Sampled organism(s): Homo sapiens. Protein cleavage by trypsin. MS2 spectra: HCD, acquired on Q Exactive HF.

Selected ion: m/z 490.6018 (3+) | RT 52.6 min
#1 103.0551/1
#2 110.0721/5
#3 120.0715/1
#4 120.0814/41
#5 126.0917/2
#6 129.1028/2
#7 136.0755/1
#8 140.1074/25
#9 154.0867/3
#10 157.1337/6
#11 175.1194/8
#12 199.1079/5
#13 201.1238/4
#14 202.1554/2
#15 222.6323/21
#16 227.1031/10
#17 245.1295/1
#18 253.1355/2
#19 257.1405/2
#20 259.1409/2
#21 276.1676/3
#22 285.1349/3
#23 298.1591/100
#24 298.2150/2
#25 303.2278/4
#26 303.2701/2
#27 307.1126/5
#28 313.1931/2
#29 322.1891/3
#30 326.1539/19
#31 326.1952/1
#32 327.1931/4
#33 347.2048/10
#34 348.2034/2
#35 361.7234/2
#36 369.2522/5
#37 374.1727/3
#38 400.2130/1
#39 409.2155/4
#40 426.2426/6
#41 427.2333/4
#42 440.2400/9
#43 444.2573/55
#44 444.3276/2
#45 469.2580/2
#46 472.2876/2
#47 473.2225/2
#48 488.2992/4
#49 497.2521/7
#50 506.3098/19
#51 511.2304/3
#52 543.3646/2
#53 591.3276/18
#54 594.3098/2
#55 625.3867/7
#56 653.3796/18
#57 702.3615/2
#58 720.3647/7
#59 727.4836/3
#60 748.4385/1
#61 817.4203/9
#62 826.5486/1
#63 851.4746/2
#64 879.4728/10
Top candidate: K[Propionyl]K[Propionyl]HFPEFPATR
Confidence: 85%
Could also be: [Propionyl]-KK[Propionyl]HFPEFPATR, probability 5%
The site of the modification is ambiguous.
PTMs: propionylation on K1 and propionylation on K2 | Formula: C70H104N18O17 | Calculated mass: 1468.7827 Da | Error: +0.6 ppm | Matched intensity: 60% | Bond coverage: 9 of 10 | Source protein: Coiled-coil domain-containing protein 50 (CCDC50, Q8IVM0) | Precursor neutral mass: 1468.784 Da | Residues whose order the peaks leave open: none
Peaks accounted for under the best match: 110.0721 (imm. H), 120.0814 (imm. F), 157.1337 (a1), 175.1194 (y1), 199.1079 (internal-PE-CO), 222.6323 (y4++), 227.1031 (internal-PE), 245.1295 (internal-FP), 257.1405 (internal-HF-CO), 259.1409 (y2-NH3), 276.1676 (y2), 285.1349 (internal-HF), 322.1891 (internal-K[Propionyl]H), 327.1931 (b4++), 347.2048 (y3), 369.2522 (b2), 374.1727 (internal-FPE), 400.2130 (y7-H2O++), 409.2155 (y7++), 426.2426 (y4-H2O), 427.2333 (y4-NH3), 440.2400 (b6++), 444.2573 (y4), 469.2580 (internal-K[Propionyl]HF), 488.2992 (b3-H2O), 506.3098 (b3), 511.2304 (internal-HFPE), 591.3276 (y5), 625.3867 (a4), 653.3796 (b4), 702.3615 (y6-H2O), 720.3647 (y6), 817.4203 (y7), 851.4746 (a6), 879.4728 (b6)